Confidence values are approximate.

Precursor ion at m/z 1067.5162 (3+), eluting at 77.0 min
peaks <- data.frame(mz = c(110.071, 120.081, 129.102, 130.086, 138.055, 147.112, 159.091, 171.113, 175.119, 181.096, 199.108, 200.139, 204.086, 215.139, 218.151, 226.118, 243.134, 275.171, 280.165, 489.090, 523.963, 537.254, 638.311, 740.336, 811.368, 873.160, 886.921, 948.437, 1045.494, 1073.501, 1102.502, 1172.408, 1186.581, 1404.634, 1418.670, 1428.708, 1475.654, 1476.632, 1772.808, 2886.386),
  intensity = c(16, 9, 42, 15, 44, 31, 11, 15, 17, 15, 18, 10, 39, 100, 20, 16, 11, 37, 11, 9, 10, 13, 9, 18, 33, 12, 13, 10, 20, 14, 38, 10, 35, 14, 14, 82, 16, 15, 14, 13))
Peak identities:
- y1, 147.112
- y2, 218.151
- y3, 275.171
- y7, 740.336
- y8, 811.368
- y9, 948.437
- y10, 1045.494
- y11, 1102.502
- y14, 1404.634
- y15, 1475.654
- y18, 1772.808
- y18^2, 886.921
- b2, 243.134
- b12, 1428.708
- y1-18, 129.102
- y1-17, 130.086
- y2-18, 200.139
- b22-18^2, 1186.581
- a2, 215.139
- int(VA), 171.113
- int(PT-18), 181.096
- int(PT), 199.108
- int(PQ), 226.118
- imm. H, 110.071
- imm. F, 120.081
Sequences that fit: {"EIPQAERYQEALPTVANSTGPHAASC(cam)FGAK": "90%"}
Mods: carbamidomethylation on C26; Elemental formula: C138H214N40O46S; Mass error: -2.8 ppm; Bond coverage: 12 of 29; Neutral mass: 3199.527 Da; Residues whose order the peaks leave open: E1-I2, P3-L12, P13-V15, N17-T19, A24-F27

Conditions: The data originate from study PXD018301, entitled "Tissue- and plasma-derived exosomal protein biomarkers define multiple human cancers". Species listed for the study: Homo sapiens and Mus musculus. Recorded for this sample: strain: Pan02 (pancreatic cancer cell line); material: exosomes from cell culture supernatant; extract: sequential ultracentrifugation, tryptic digest. enzyme=trypsin. The spectra were recorded with HCD fragmentation.